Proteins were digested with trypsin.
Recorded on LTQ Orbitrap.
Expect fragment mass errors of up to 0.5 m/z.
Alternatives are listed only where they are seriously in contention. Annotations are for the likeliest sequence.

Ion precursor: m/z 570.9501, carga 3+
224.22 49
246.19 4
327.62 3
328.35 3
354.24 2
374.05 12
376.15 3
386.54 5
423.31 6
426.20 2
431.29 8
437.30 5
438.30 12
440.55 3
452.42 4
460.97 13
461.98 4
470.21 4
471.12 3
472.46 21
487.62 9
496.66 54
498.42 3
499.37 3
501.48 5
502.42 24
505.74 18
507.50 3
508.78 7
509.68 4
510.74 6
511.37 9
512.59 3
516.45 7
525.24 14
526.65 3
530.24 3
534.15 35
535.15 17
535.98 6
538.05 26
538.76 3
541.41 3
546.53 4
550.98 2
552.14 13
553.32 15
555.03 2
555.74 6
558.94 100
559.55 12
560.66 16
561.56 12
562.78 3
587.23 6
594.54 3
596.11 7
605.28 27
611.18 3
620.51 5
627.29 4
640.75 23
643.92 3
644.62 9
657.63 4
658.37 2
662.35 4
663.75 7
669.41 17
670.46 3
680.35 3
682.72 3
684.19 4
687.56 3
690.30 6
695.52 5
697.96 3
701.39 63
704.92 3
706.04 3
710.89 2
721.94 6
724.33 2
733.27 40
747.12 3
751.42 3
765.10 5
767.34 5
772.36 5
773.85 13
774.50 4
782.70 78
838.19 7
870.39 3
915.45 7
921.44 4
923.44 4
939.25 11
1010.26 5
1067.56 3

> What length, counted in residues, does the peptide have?
19 residues.

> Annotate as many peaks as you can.
246.19 y2 +VK, 431.29 y4 +NA, 502.42 y5 +A, 701.39 y8 +GAA, 772.36 y9 +A, 423.31 b5, 552.14 b6 +E, 680.35 b7 +Q, 751.42 b8 +A, 939.25 b10 +ST, 505.74 b11++ +A, 1067.56 b12 +G, 534.15 b12++, 605.28 b14++ +AA, 640.75 b15++ +A, 733.27 b17++ +NA, 782.70 b18++ +V, 496.66 b11-H2O++, 525.24 b12-H2O++, 560.66 b13-H2O++, 773.85 b18-H2O++, 644.62 y14++ or y7

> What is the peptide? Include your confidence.
1. GPNPGEQASTAGAAANAVK	0.99

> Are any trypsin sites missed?
No missed sites.

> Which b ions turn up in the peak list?
b5, b6, b7, b8, b10, b11, b12, b14, b15, b17 and b18.